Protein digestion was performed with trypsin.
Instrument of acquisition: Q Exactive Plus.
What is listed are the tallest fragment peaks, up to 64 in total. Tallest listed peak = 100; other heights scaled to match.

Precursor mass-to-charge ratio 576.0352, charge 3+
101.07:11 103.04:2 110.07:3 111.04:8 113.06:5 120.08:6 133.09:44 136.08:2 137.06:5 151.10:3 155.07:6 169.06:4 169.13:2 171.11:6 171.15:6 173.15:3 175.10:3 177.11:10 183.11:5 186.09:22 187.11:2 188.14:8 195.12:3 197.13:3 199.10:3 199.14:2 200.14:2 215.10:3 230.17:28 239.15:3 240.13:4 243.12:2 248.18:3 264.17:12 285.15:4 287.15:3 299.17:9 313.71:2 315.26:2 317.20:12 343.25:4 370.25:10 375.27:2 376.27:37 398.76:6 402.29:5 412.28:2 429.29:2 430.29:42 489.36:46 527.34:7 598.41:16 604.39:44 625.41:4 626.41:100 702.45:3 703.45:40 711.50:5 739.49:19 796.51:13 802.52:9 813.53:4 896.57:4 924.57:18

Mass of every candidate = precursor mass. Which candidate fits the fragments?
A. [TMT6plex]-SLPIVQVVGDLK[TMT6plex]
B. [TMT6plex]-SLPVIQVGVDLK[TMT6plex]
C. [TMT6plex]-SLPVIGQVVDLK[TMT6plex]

Selected: C, [TMT6plex]-SLPVIGQVVDLK[TMT6plex]. The number of matched b and y ions is 7 for A, 9 for B and 12 for C.

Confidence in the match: almost certain, 99%
Labelled peaks:
376.27 → y1
489.36 → y2
604.39 → y3
703.45 → y4
802.52 → y5
317.20 → b1
430.29 → b2
527.34 → b3
626.41 → b4
739.49 → b5
796.51 → b6
924.57 → b7
412.28 → b2-H2O
402.29 → a2
598.41 → a4
711.50 → a5
896.57 → a7
169.13 → int. PV-CO
171.11 → int. IG
171.15 → int. VV-CO
186.09 → int. GQ
187.11 → int. VD-CO
197.13 → int. PV
199.14 → int. VV
215.10 → int. VD
285.15 → int. GQV
299.17 → int. IGQ
101.07 → immonium Q
230.17 → cleaved tag